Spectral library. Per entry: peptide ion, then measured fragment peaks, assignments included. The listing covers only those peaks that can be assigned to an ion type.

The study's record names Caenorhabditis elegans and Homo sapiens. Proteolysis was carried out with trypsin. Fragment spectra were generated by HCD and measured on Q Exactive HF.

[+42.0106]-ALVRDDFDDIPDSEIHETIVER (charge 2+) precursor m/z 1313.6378
```
227.139  12.15 [b(2)]
298.212  3.18 [a(3)]
304.162  4.00 [y(2)]
326.209  8.42 [b(3)]
403.232  5.00 [y(3)]
482.309  8.29 [b(4)]
597.337  17.80 [b(5)]
617.363  17.64 [y(5)]
712.364  42.84 [b(6)]
746.403  4.97 [y(6)]
859.427  3.16 [b(7)]
883.467  7.48 [y(7)]
974.459  53.06 [b(8)]
996.549  10.59 [y(8)]
1005.452  4.83 [b(17)++]
1046.979  5.65 [b(18)-H2O++]
1047.468  5.11 [b(18)-NH3++]
1055.981  3.98 [b(18)++]
1089.486  100.00 [b(9)]
1103.516  3.42 [b(19)-H2O++]
1194.611  3.00 [y(10)-H2O]
1202.572  14.43 [b(10)]
1212.623  54.05 [y(10)]
1304.628  21.13 [precursor-H2O++]
1327.648  3.53 [y(11)]
1407.670  3.09 [y(12)-NH3]
1414.648  41.69 [b(12)]
1424.701  26.78 [y(12)]
1519.774  3.51 [y(13)-H2O]
1520.770  4.00 [y(13)-NH3]
1537.788  61.31 [y(13)]
1630.724  6.88 [b(14)]
1634.803  3.10 [y(14)-H2O]
1635.787  3.51 [y(14)-NH3]
1652.814  29.14 [y(14)]
1743.802  5.12 [b(15)]
1914.920  16.81 [y(16)]
2029.924  6.41 [y(17)]
2144.978  3.47 [y(18)]
2452.152  6.63 [b(21)]
```
Confidence: 0.99

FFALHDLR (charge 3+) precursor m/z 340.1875
```
86.097  16.71 [imm. L/I]
88.040  1.34 [imm. D]
110.072  12.01 [imm. H]
120.081  100.00 [imm. F]
157.134  7.66 [int AL-CO]
158.093  1.30 [y(1)-NH3]
175.119  7.04 [y(1)]
185.129  1.11 [int AL]
191.118  7.79 [int FA-CO]
219.113  5.56 [int FA]
223.155  1.10 [int LH-CO]
251.150  1.91 [int LH]
253.093  4.07 [int HD]
267.149  3.67 [a(2)]
270.648  23.35 [y(4)++]
288.203  22.58 [y(2)]
295.144  1.08 [b(2)]
327.189  5.47 [y(5)++]
362.708  4.17 [y(6)++]
366.181  2.12 [b(3)]
403.230  7.92 [y(3)]
436.241  1.14 [y(7)++]
540.290  9.21 [y(4)]
653.372  4.03 [y(5)]
724.409  2.02 [y(6)]
```
Confidence: 0.99

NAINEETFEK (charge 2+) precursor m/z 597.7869
```
84.045  10.32 [imm. E-H2O]
84.081  28.68 [imm. K-NH3]
86.097  100.00 [imm. L/I]
87.056  16.98 [a(1)]
102.055  18.40 [imm. E]
120.081  18.55 [imm. F]
129.102  50.26 [y(1)-H2O]
130.087  21.46 [y(1)-NH3]
147.113  52.59 [y(1)]
158.093  81.23 [a(2)]
186.087  72.77 [b(2)]
258.145  7.97 [y(2)-H2O]
271.177  8.99 [a(3)]
276.156  9.60 [y(2)]
299.171  23.19 [b(3)]
423.225  15.05 [y(3)]
524.271  19.01 [y(4)]
653.311  9.06 [y(5)]
782.362  10.63 [y(6)]
896.403  34.40 [y(7)]
1009.485  14.02 [y(8)]
```
Confidence: 0.99